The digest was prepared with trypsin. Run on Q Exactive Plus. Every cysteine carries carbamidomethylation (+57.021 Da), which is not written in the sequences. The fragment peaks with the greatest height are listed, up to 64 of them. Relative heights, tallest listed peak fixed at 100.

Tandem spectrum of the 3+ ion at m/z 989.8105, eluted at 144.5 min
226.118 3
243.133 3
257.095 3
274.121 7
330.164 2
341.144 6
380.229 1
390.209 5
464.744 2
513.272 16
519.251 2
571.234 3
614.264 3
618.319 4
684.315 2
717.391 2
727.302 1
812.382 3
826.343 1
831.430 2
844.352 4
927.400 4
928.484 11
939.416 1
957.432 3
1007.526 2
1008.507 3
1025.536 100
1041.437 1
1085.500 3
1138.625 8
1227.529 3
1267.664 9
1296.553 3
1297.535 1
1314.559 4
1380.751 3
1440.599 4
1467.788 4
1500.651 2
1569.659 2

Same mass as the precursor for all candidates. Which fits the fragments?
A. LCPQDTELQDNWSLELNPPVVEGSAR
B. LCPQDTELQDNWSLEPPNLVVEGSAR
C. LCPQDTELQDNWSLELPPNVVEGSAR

C
Matching b and y ions: 17 for A, 15 for B and 20 for C.

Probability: 99%
What each peak is:
internal-PQ: 226.12
internal-EL: 243.13
b2: 274.12
internal-SLE: 330.16
internal-PQD: 341.14
y4: 390.21
y9^2: 464.74
y10^2: 513.27
y5: 519.25
internal-PQDTE: 571.23
b5: 614.26
y6: 618.32
internal-PQDTEL: 684.32
y7: 717.39
b7-18: 826.34
y8: 831.43
b7: 844.35
y9: 928.48
b8-18: 939.42
b8: 957.43
y10-18: 1007.53
y10-17: 1008.51
y10: 1025.54
b9: 1085.50
y11: 1138.63
y12: 1267.66
b11-18: 1296.55
b11-17: 1297.54
b11: 1314.56
y13: 1380.75
y14: 1467.79
b12: 1500.65
b13-18: 1569.66